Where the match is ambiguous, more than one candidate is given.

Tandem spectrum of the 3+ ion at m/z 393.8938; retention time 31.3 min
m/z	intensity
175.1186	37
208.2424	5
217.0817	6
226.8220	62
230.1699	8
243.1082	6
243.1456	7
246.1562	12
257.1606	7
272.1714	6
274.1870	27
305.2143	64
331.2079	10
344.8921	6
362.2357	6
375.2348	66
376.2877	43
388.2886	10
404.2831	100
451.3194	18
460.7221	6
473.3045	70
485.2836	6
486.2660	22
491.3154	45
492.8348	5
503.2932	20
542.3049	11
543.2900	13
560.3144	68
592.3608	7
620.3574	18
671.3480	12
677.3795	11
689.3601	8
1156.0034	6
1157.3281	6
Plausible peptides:
- (+304.21)-VSEGQTVR (99%)
Theoretical neutral mass: 1178.6580 Da | Mass error: +1.3 ppm | Share of listed intensity explained: 79% | Cleavages seen: 7 of 7 | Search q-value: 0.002
Fragment assignments: 404.2831 b(1) | 473.3045 b(2)-H2O | 560.3144 y(5) | 375.2348 y(3) | 305.2143 intact tag | 491.3154 b(2) | 376.2877 a(1) | 175.1186 y(1) | 274.1870 y(2) | 486.2660 y(4)-NH3 | 503.2932 y(4) | 620.3574 b(3) | 543.2900 y(5)-NH3 | 671.3480 y(6)-H2O | 542.3049 y(5)-H2O | 677.3795 b(4) | 689.3601 y(6) | 592.3608 a(3) | 257.1606 y(2)-NH3 | 243.1456 y(4)-H2O++ | 485.2836 y(4)-H2O | 217.0817 int SE

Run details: Protease: trypsin. Acquired on Orbitrap Fusion Lumos.